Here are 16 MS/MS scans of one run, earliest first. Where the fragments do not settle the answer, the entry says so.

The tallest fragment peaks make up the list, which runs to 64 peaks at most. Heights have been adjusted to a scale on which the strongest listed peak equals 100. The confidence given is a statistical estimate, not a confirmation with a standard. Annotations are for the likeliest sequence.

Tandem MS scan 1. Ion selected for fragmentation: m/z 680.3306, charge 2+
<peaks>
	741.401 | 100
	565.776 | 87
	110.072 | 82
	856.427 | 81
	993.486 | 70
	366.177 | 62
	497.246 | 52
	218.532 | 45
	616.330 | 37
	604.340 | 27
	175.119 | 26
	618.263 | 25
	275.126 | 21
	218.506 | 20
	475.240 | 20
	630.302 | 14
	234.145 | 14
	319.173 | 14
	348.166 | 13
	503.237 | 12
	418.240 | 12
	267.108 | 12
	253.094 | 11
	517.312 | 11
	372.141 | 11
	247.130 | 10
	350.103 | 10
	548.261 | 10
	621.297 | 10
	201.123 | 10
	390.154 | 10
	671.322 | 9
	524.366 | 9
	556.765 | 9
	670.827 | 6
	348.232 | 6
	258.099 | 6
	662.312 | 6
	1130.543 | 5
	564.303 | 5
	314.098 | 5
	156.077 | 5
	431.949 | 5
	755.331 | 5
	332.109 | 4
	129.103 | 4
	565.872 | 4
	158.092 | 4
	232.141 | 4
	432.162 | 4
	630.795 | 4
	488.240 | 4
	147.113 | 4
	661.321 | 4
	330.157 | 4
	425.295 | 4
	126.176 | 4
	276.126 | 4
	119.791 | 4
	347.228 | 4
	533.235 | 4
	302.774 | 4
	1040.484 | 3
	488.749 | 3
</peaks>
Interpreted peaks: 110.072 H immonium, 158.092 y1-NH3, 175.119 y1, 201.123 a2, 232.141 y2, 247.130 int. HH-CO, 253.094 int. HD, 267.108 int. EH, 275.126 int. HH, 319.173 y3, 348.166 b3-H2O, 366.177 b3, 390.154 int. HHD, 418.240 y4, 475.240 a4, 488.240 y9-H2O²⁺, 497.246 y9²⁺, 503.237 b4, 517.312 y5, 556.765 y10-H2O²⁺, 565.776 y10²⁺, 604.340 y6, 618.263 b5, 621.297 y11-H2O²⁺, 630.302 y11²⁺, 670.827 p-H2O²⁺, 671.322 p-NH3²⁺, 741.401 y7, 755.331 b6, 856.427 y8, 993.486 y9, 1040.484 b9, 1130.543 y10
Suggested sequence: VEHHDHSVVSGR picked at isotope +1
Probability: 99%
Modified residues: none
Theoretical neutral mass: 1357.6487 Da
Bonds covered: 11 of 11

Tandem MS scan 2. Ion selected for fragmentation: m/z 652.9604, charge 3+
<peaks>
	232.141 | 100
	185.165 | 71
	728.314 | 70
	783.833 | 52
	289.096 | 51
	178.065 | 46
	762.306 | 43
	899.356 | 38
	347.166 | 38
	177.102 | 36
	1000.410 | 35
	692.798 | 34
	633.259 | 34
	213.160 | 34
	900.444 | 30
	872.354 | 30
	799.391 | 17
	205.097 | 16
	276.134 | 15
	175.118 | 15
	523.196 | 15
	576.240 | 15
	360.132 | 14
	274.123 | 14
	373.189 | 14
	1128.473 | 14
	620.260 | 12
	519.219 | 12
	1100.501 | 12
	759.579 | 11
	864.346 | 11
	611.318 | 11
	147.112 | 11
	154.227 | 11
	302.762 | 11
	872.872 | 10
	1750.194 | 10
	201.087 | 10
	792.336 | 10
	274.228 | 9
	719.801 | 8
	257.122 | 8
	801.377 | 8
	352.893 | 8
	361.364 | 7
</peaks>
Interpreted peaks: 175.118 y1, 185.165 a2, 213.160 b2, 232.141 y2, 257.122 int. QQ, 274.123 int. LC[+57.0215], 289.096 int. C[+57.0215]Q, 347.166 y3, 360.132 int. C[+57.0215]QA, 373.189 b3, 519.219 y5, 620.260 y11-NH3²⁺, 633.259 y6, 692.798 y13²⁺, 719.801 y14-NH3²⁺, 728.314 y14²⁺, 762.306 y7, 783.833 y15-NH3²⁺, 792.336 y15²⁺, 872.354 y16²⁺, 899.356 y8, 1000.410 y9, 1128.473 y10
Suggested sequence: VLC[+57.0215]QAGAQQTHENGDDGR picked at isotope +1
Probability: 99%
Modified residues: carbamidomethylation on C3
Theoretical neutral mass: 1954.8552 Da
Bonds covered: 13 of 17
Protein: Dystrophin, isoforms A/C/F/G/H (Dys, Q9VDW6)

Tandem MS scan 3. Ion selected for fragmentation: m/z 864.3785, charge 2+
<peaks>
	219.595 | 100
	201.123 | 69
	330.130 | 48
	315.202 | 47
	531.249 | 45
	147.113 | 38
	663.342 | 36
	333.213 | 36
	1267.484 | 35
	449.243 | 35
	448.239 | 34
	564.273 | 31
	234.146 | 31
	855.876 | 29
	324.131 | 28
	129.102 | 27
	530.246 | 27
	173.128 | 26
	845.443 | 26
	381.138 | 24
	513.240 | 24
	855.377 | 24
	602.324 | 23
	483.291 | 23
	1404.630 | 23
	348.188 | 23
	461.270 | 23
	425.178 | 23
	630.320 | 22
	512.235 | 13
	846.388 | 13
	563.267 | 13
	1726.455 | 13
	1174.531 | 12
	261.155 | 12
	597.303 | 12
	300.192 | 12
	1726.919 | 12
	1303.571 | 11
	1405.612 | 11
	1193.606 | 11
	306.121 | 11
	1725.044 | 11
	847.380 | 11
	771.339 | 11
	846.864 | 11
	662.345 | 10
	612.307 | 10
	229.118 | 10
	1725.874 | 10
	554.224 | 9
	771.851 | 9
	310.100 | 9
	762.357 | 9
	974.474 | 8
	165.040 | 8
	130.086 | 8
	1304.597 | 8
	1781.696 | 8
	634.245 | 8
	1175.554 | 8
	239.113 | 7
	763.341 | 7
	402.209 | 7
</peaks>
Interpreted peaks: 129.102 y1-H2O, 130.086 y1-NH3, 147.113 y1, 261.155 y2, 306.121 b3-H2O, 324.131 b3, 330.130 int. EAE, 348.188 y3, 425.178 b4, 461.270 y4, 554.224 b5, 634.245 b12²⁺, 771.339 y14²⁺, 855.377 p-H2O²⁺, 855.876 p-NH3²⁺, 974.474 y9, 1174.531 y11, 1267.484 b12, 1303.571 y12, 1404.630 y13
Suggested sequence: GEHTEAEGGVYDISNK plus a sodium ion in place of a proton (+21.982 Da), site not determined
Probability: 90%
Protein: Arginine kinase 1 (Argk1, P48610)

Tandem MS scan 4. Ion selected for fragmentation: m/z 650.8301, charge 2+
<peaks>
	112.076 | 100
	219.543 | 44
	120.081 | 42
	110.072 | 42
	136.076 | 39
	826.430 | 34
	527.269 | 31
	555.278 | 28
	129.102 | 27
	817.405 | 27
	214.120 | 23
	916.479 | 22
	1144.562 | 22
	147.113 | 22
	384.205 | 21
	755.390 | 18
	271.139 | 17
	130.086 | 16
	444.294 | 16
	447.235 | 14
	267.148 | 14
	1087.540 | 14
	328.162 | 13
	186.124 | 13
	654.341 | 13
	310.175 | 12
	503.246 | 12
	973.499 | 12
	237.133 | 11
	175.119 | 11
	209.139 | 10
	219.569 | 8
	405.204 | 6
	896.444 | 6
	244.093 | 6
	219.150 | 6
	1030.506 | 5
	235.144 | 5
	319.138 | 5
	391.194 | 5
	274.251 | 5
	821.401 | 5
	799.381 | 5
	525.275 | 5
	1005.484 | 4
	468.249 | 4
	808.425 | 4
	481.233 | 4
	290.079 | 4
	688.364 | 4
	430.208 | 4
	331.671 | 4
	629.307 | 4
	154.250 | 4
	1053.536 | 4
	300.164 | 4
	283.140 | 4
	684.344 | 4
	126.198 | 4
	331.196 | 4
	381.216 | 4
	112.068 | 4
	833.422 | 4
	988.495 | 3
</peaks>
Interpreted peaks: 120.081 F immonium, 129.102 a1, 130.086 y1-NH3, 136.076 Y immonium, 147.113 y1, 186.124 a2, 214.120 b2, 271.139 b3, 300.164 a4, 310.175 y2, 319.138 int. GGGF, 328.162 b4, 381.216 y3, 405.204 y8-NH3²⁺, 468.249 y4, 555.278 y5, 629.307 b7-H2O, 654.341 y6, 755.390 y7, 808.425 y8-H2O, 826.430 y8, 833.422 b9, 973.499 y9, 1030.506 y10, 1087.540 y11, 1144.562 y12
Suggested sequence: K[+27.9949]GGGFATVSSAYK
Probability: 90%
Modified residues: formylation on K1
Theoretical neutral mass: 1299.6459 Da
Bonds covered: 12 of 12

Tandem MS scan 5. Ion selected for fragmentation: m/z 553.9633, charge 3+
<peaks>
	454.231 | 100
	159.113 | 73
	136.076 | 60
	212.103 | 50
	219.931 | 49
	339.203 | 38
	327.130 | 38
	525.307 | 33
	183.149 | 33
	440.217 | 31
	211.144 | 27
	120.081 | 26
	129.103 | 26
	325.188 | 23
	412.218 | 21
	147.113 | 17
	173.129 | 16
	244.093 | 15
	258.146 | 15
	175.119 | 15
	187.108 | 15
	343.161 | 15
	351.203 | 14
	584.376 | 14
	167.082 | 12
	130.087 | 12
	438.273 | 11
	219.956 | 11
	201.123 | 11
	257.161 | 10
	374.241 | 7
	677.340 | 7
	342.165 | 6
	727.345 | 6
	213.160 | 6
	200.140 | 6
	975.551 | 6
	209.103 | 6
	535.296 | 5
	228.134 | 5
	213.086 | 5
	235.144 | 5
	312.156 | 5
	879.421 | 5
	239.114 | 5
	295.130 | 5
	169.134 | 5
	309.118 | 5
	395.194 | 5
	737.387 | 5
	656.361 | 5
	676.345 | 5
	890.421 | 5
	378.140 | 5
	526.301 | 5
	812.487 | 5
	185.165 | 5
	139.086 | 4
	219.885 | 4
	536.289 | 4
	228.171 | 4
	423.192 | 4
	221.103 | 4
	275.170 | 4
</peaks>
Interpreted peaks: 129.103 y1-H2O, 130.087 y1-NH3, 136.076 Y immonium, 147.113 y1, 159.113 a2, 187.108 b2, 257.161 y2-H2O, 258.146 y2-NH3, 275.170 y2, 374.241 y3, 438.273 int. PIVQ, 584.376 y5, 727.345 int. PTHYVE, 737.387 y12²⁺, 812.487 y7, 975.551 y8
Suggested sequence: SVYPTHYVEPIVQK
Probability: 95%
Modified residues: none
Theoretical neutral mass: 1658.8668 Da
Bonds covered: 7 of 13
Protein: Small ribosomal subunit protein uS7m (mRpS7, Q9VKX4)

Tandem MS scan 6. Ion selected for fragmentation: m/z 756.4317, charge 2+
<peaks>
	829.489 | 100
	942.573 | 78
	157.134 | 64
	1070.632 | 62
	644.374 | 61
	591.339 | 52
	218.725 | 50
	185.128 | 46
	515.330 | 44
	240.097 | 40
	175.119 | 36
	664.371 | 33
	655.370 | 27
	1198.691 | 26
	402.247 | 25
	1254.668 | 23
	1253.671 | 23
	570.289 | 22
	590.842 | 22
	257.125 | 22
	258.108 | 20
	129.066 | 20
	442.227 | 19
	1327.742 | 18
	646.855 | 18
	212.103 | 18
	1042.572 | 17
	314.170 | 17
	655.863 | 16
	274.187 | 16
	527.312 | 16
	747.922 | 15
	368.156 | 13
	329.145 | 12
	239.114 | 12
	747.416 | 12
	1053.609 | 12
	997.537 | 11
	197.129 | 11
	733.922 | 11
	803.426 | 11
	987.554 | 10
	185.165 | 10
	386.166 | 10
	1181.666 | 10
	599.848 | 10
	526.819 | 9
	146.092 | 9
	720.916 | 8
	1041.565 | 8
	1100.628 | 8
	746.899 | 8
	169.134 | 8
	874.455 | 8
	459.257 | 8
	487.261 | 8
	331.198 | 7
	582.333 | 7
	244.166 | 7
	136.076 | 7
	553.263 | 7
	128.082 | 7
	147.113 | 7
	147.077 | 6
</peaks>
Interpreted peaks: 157.134 a2, 175.119 y1, 185.128 b2, 240.097 int. EQ-H2O, 257.125 int. QQ, 258.108 int. EQ, 274.187 y2, 314.170 b3, 368.156 int. EQQ-H2O, 386.166 int. EQQ, 402.247 y3, 442.227 b4, 515.330 y4, 526.819 y8-H2O²⁺, 527.312 y8-NH3²⁺, 553.263 b5-NH3, 570.289 b5, 590.842 y9-H2O²⁺, 591.339 y9-NH3²⁺, 599.848 y9²⁺, 644.374 y5, 655.370 y10-H2O²⁺, 655.863 y10-NH3²⁺, 664.371 y10²⁺, 720.916 y11²⁺, 747.922 p-NH3²⁺, 829.489 y6, 942.573 y7, 997.537 b8, 1053.609 y8-NH3, 1070.632 y8, 1181.666 y9-NH3, 1198.691 y9, 1327.742 y10
Suggested sequence: ALEQQIK[+57.0215]ELQVR
Probability: 75%
Other contenders: something unlisted [25%]

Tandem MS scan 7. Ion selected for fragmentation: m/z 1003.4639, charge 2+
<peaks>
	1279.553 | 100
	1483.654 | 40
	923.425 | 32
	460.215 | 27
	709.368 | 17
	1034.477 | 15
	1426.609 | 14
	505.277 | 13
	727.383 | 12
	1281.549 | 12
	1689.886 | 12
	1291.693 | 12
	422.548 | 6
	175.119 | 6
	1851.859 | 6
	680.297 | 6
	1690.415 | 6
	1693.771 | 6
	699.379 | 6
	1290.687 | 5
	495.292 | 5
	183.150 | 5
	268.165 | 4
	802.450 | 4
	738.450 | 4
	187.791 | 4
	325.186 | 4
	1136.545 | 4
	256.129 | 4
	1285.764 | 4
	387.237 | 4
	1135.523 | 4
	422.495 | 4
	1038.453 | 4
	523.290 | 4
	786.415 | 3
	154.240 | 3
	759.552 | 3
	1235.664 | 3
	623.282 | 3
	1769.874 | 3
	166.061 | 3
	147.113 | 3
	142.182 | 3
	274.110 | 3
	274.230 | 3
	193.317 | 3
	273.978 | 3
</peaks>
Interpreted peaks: 175.119 y1, 256.129 b3, 268.165 int. GPI, 325.186 int. GPIG, 460.215 y4, 495.292 a6, 505.277 b6-H2O, 523.290 b6, 623.282 y5, 680.297 y6, 699.379 a8, 709.368 b8-H2O, 727.383 b8, 923.425 y9, 1038.453 y10, 1279.553 y13, 1426.609 y14, 1483.654 y15, 1693.771 y17, 1851.859 y19
Suggested sequence: GPTGPIGFP[+15.9949]GADGSVGYP[+15.9949]GDR
Probability: 70%
Other contenders: something unlisted [30%]

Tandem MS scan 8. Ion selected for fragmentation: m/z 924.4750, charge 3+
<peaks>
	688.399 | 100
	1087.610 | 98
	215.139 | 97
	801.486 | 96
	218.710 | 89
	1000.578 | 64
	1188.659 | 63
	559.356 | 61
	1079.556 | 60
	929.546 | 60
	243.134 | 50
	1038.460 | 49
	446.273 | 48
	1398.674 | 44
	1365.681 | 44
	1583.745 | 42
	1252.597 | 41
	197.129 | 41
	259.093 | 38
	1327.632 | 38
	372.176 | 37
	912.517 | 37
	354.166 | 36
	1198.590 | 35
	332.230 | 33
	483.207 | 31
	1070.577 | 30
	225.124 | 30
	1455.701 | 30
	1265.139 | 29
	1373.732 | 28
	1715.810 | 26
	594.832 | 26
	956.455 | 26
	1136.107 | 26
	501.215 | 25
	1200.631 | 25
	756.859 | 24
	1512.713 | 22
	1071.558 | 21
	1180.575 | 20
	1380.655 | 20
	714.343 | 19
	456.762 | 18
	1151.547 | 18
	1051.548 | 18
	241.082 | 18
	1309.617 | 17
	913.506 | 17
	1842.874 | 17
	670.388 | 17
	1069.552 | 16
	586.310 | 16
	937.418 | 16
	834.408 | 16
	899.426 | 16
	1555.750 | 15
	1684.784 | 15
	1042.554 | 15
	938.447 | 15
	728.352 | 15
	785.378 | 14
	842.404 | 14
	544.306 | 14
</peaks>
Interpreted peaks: 215.139 a2, 225.124 b2-H2O, 241.082 int. EE-H2O, 243.134 b2, 259.093 int. EE, 332.230 y2, 354.166 b3-H2O, 372.176 b3, 446.273 y3, 456.762 y7-NH3²⁺, 483.207 b4-H2O, 501.215 b4, 544.306 y9²⁺, 559.356 y4, 586.310 y10-NH3²⁺, 594.832 y10²⁺, 670.388 y5-H2O, 688.399 y5, 728.352 b13²⁺, 756.859 b14²⁺, 801.486 y6, 912.517 y7-NH3, 929.546 y7, 938.447 b8-H2O, 956.455 b8, 1000.578 y8, 1051.548 b9-H2O, 1069.552 b9, 1070.577 y9-NH3, 1079.556 y20²⁺, 1087.610 y9, 1136.107 y21²⁺, 1180.575 b10-H2O, 1188.659 y10, 1198.590 b10, 1200.631 y22²⁺, 1265.139 y23²⁺, 1309.617 b11-H2O, 1327.632 b11, 1373.732 y13, 1380.655 b12-H2O, 1398.674 b12, 1455.701 b13, 1512.713 b14, 1555.750 a15, 1583.745 b15, 1684.784 b16, 1842.874 b18
Suggested sequence: ELEELGERLEEAGGATSAQIELNK[+57.0215]K
Probability: 65%
Other contenders: ELEELGERLEEAGGATSAQIELNKK[+57.0215] [5%]; something unlisted [30%]

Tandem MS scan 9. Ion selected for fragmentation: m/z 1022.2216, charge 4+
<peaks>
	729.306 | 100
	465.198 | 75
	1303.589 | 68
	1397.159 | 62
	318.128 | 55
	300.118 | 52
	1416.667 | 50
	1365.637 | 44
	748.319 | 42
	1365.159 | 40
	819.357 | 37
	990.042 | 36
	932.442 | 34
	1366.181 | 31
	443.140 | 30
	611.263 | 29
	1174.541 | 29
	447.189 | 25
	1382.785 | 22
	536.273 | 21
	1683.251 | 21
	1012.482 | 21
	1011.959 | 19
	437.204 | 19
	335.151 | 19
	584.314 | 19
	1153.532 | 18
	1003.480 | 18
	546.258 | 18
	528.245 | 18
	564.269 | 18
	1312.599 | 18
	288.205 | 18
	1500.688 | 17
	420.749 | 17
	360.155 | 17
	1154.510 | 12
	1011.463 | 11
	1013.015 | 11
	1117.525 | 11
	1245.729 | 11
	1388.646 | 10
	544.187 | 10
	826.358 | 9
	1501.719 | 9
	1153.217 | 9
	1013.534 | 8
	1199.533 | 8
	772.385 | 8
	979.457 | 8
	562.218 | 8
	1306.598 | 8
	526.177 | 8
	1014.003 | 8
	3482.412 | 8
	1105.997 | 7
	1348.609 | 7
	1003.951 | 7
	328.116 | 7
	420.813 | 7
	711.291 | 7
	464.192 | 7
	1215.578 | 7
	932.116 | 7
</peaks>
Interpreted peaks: 300.118 b3-H2O, 318.128 b3, 328.116 int. PDD, 335.151 y2, 360.155 int. PFD, 437.204 a4, 443.140 int. PDDD, 447.189 b4-H2O, 464.192 y3, 465.198 b4, 536.273 a5, 544.187 int. PDDDT, 546.258 b5-H2O, 564.269 b5, 611.263 y4, 748.319 y5, 819.357 y6, 932.442 y7, 1003.480 y8, 1011.463 y17²⁺, 1011.959 y17²⁺ iso1, 1117.525 y9, 1153.532 y20-NH3²⁺, 1174.541 y31³⁺, 1303.589 y11, 1365.159 y24-CH4SO²⁺, 1388.646 y24-NH3²⁺, 1397.159 y24²⁺, 1416.667 y12
Suggested sequence: STEFVPDDDTGKPPEFITSPFDM[+15.9949]VIGENALAHFEC[+57.0215]R picked at isotope +1
Probability: 90%
Modified residues: oxidation on M23 and carbamidomethylation on C35
Theoretical neutral mass: 4083.8506 Da
Bonds covered: 15 of 35

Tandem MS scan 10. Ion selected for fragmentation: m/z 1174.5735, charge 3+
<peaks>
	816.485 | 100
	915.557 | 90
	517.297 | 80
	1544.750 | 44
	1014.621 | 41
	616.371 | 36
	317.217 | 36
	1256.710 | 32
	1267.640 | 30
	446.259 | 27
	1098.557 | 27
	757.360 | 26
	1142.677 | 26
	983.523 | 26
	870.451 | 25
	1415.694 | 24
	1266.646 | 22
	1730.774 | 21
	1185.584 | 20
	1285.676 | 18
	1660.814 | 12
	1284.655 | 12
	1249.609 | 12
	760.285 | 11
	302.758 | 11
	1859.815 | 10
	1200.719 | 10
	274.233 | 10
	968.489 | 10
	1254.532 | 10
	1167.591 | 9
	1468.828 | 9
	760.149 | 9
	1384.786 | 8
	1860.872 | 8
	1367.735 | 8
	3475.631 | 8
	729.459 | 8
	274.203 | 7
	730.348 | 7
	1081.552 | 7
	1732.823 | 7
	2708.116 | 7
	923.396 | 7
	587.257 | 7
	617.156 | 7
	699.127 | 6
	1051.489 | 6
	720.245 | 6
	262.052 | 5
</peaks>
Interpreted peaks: 317.217 y3, 446.259 y4, 517.297 y5, 587.257 b5, 616.371 y6, 729.459 y7, 757.360 b7, 816.485 y8, 870.451 b8, 915.557 y9, 983.523 b9, 1014.621 y10, 1081.552 b10-NH3, 1098.557 b10, 1142.677 y11, 1167.591 b11-H2O, 1185.584 b11, 1256.710 y12, 1266.646 b12-H2O, 1267.640 b12-NH3, 1284.655 b12, 1367.735 y13-NH3, 1384.786 y13, 1415.694 b13, 1544.750 b14, 1730.774 b16, 1859.815 b17
Suggested sequence: NTSFHGILLDSVMEGEEEM[+15.9949]QNQVVSLVAEGIK picked at isotope +2
Probability: 98%
Modified residues: oxidation on M19
Theoretical neutral mass: 3518.6909 Da
Bonds covered: 22 of 31
Protein: Fatty acid synthase (FASN1, B7Z001)

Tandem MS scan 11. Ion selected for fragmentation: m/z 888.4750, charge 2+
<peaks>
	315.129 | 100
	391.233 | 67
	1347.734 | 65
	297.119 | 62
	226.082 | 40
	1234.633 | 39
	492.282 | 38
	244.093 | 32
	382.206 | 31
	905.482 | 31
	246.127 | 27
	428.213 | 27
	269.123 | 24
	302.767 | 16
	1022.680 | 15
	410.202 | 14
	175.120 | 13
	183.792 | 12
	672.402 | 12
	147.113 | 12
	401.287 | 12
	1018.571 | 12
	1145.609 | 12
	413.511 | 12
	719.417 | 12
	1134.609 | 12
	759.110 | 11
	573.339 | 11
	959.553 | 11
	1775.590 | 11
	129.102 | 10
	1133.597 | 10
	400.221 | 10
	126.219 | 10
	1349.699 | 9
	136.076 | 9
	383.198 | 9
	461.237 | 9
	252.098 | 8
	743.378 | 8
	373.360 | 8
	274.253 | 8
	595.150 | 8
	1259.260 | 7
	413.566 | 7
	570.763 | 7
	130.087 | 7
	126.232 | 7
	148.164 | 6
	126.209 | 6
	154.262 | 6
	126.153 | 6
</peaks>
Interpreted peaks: 129.102 y1-H2O, 130.087 y1-NH3, 147.113 y1, 226.082 b2-H2O, 244.093 b2, 297.119 b3-H2O, 315.129 b3, 391.233 y3, 400.221 a4, 410.202 b4-H2O, 428.213 b4, 492.282 y4, 719.417 y6, 905.482 y7, 1018.571 y8, 1133.597 y9, 1134.609 y9 iso1, 1234.633 y10, 1347.734 y11
Suggested sequence: ENAILTDIWNITPFK picked at isotope +1
Probability: 99%
Modified residues: none
Theoretical neutral mass: 1773.9301 Da
Bonds covered: 11 of 14
Protein: LD10016p (Dmel\CG2004, Q9W3C3)

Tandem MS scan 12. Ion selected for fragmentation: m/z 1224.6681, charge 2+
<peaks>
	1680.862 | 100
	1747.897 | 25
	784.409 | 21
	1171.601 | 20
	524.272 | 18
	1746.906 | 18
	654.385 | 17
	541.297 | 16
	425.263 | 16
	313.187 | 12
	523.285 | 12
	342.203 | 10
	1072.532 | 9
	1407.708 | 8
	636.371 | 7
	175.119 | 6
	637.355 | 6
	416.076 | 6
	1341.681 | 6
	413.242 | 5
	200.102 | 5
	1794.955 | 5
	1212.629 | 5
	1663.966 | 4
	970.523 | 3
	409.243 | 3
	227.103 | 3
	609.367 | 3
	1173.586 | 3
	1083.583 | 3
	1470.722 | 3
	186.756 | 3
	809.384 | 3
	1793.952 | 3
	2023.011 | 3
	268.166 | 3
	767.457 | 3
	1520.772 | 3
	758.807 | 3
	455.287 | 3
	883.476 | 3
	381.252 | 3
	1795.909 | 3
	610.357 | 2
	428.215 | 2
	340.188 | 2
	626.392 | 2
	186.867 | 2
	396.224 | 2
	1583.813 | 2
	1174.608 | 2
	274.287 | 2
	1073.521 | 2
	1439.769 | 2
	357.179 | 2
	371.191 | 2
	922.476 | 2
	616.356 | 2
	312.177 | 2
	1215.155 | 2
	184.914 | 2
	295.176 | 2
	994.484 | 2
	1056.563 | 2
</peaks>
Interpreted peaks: 175.119 y1, 200.102 b2, 295.176 b3-H2O, 312.177 y2, 313.187 b3, 340.188 int. PIE, 342.203 int. LLD, 409.243 b4-NH3, 413.242 int. ALLD, 425.263 y3, 455.287 int. LLDL, 523.285 b5-H2O, 524.272 b5-NH3, 541.297 b5, 636.371 b6-H2O, 637.355 b6-NH3, 654.385 b6, 767.457 b7, 784.409 y6, 883.476 y7, 970.523 y8, 1083.583 y9, 1212.629 y10, 1215.155 p-H2O²⁺, 1341.681 y11, 1470.722 y12, 1583.813 y13, 1680.862 y14, 1793.952 y15, 1794.955 y15 iso1
Suggested sequence: QALLDLIPIEEELSVPFDLHR picked at isotope +1
Probability: 99%
Modified residues: none
Theoretical neutral mass: 2446.3108 Da
Bonds covered: 16 of 20
Protein: Drosophila dodeca-satellite protein 1 (Dp1, Q9U982)

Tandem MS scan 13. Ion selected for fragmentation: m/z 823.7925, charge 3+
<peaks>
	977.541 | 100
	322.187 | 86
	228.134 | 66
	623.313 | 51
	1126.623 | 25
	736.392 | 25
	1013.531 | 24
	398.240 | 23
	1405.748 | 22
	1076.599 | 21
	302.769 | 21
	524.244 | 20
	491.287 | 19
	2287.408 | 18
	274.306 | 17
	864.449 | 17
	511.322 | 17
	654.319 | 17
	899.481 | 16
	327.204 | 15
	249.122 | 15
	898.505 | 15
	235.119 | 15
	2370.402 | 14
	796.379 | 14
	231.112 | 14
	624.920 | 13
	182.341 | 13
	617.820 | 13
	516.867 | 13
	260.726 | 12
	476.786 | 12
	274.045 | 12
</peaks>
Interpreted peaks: 228.134 b2, 322.187 y2, 327.204 b3, 398.240 b4, 511.322 b5, 524.244 y4, 623.313 y5, 736.392 y6, 864.449 y7, 977.541 y8, 1076.599 y9, 1405.748 y12
Suggested sequence: LNVAIEVNPISNQVLQLVSDFR picked at isotope +1
Probability: 98%
Modified residues: none
Theoretical neutral mass: 2467.3435 Da
Bonds covered: 12 of 21
Protein: Adenosine deaminase (Adgf-A, Q9VVK5)

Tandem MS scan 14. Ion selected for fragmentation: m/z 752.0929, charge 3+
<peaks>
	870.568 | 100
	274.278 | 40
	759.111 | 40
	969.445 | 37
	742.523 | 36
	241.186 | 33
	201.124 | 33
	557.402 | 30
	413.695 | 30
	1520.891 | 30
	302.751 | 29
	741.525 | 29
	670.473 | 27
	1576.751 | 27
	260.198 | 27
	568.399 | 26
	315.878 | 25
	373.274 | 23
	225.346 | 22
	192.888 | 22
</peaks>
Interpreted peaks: 260.198 y2, 557.402 y5, 741.525 y7, 742.523 y7 iso1, 870.568 y8, 969.445 b9
Suggested sequence: LADQSPELDLTSLEALAILLK picked at isotope +1
Probability: 90%
Modified residues: none
Theoretical neutral mass: 2252.2515 Da
Bonds covered: 5 of 20
Protein: Phospholipase A2 activating protein homolog (Plap, Q9GUB1)

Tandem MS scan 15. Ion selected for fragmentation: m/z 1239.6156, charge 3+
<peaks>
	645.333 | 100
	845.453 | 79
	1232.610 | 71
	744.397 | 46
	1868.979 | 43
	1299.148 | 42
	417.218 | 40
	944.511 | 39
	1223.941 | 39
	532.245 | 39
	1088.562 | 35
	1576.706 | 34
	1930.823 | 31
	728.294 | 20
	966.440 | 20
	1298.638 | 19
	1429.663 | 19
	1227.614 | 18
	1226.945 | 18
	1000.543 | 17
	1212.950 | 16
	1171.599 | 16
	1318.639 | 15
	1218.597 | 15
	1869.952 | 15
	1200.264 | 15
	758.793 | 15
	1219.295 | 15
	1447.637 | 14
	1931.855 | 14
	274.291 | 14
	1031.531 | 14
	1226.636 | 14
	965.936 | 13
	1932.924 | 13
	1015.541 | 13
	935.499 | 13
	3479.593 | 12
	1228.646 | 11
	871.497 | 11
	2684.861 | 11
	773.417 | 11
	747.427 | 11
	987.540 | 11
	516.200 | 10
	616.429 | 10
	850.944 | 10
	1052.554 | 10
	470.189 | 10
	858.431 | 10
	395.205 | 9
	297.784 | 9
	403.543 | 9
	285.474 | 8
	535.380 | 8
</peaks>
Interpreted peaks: 417.218 y3, 470.189 int. DPQE, 532.245 y4, 645.333 y5, 744.397 y6, 845.453 y7, 944.511 y8, 965.936 y17²⁺, 966.440 y17²⁺ iso1, 987.540 b9, 1031.531 y9, 1088.562 y10, 1318.639 y12, 1429.663 y13-H2O, 1576.706 y14
Suggested sequence: TLPYLVSNVIELLDVDPQEEEDDGSVTVLDNQR picked at isotope +2
Probability: 90%
Modified residues: none
Theoretical neutral mass: 3713.8160 Da
Bonds covered: 12 of 32
Protein: Tat-binding protein-1 (Rpt5, Q9XZC3)

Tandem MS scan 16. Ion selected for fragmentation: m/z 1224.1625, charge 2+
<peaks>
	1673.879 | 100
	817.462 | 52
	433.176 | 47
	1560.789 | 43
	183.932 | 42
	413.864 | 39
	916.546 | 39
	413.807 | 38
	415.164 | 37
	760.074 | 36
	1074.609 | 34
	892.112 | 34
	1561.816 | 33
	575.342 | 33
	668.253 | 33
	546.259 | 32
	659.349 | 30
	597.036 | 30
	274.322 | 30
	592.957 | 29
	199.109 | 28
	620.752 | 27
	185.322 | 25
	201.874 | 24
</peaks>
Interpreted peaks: 433.176 int. PTM[+15.9949]S, 546.259 int. PTM[+15.9949]SI, 575.342 y5, 659.349 b6, 817.462 y7, 916.546 y8, 1074.609 y10, 1560.789 y14, 1673.879 y15
Suggested sequence: LLPTM[+15.9949]SILDEELSAVIESLLDK picked at isotope +2
Probability: 90%
Modified residues: oxidation on M5
Theoretical neutral mass: 2444.2972 Da
Bonds covered: 7 of 21
Protein: GH25853p (Dmel\CG10132, Q9VIU8)

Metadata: The sample under study is from Drosophila melanogaster. Conditions of this sample: material: flight muscle. Proteolysis: trypsin. The measurements used Q Exactive HF as the mass spectrometer and HCD for fragmentation.